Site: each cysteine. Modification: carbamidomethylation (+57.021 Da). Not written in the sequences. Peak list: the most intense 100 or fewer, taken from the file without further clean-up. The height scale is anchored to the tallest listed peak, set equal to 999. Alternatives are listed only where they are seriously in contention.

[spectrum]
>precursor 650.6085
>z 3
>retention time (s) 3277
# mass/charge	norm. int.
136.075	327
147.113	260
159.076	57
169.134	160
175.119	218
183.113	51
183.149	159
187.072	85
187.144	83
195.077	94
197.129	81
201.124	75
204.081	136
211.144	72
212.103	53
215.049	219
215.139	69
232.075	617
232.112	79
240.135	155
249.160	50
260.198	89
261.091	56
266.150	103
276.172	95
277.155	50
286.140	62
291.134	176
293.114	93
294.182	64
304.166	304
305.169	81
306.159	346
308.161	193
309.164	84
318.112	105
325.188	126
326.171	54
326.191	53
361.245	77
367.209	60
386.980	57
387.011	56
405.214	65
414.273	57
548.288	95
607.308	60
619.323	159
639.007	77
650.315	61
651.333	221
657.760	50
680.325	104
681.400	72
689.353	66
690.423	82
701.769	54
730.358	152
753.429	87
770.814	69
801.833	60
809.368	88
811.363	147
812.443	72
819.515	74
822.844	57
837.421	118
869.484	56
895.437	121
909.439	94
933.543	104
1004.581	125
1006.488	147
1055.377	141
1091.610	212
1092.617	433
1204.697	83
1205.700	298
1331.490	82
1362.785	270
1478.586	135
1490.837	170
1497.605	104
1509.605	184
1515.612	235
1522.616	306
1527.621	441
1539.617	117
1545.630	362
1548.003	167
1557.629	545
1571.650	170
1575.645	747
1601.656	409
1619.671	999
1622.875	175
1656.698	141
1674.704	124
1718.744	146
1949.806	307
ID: ACVPSGASTGEFEALEMR and a calcium ion in place of two protons (+37.947 Da), position not fixed by the fragments
Confidence in the match: very likely, 90%
Ion assignments:
1619.67  y15
232.08  b2
1601.66  y15-H2O
306.16  y2
1949.81  precursor
1522.62  y14
1515.61  b15
175.12  y1
619.32  y5
730.36  y6-H2O
1718.74  y16
1055.38  b11
204.08  a2
895.44  y7
1497.61  b15-H2O
548.29  y4
1331.49  b13
801.83  y15-NH3 2+

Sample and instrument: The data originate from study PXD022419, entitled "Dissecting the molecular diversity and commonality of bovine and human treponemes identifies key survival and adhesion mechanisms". Recorded for this sample: organism: Treponema phagedenis; material: cell pellet. The digestion used trypsin. Instrument: Q Exactive.